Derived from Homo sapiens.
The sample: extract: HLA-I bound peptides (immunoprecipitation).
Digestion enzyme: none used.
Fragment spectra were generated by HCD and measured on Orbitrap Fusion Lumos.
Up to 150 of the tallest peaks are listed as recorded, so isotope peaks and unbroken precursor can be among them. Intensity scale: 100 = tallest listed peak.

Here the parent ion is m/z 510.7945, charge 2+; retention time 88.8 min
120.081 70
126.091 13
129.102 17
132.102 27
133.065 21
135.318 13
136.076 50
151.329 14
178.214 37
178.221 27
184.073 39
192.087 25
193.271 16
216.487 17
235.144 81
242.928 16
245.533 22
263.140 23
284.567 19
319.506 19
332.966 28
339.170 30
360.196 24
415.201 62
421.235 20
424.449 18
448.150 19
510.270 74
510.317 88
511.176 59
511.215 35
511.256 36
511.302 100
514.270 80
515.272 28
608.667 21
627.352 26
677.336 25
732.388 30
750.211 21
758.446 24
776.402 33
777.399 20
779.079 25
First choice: VYPAVM[Oxidation]VLL
Confidence: high
Mods: oxidation on M6
Formula: C49H81N9O12S
Monoisotopic mass: 1019.5725 Da
Error: +1.9 ppm
Backbone bonds with an ion: 5 of 8
Protein: Limb region 1 protein homolog (LMBR1, Q8WVP7)
Protein positions: 293-301
Species: Homo sapiens
Precursor neutral mass: 1019.574 Da
Fragment annotation: 132.102 = y1 +L, 758.446 = y7, 263.140 = b2 +VY, 360.196 = b3 +P, 677.336 = b6 +AVM[Oxidation], 776.402 = b7 +V, 235.144 = a2, 415.201 = int(PAVM[Oxidation]), 514.270 = int(PAVM[Oxidation]V), 627.352 = int(PAVM[Oxidation]VL), 136.076 = imm Y, 515.272 = int(PAVM[Oxidation]V) isotope, 777.399 = b7 isotope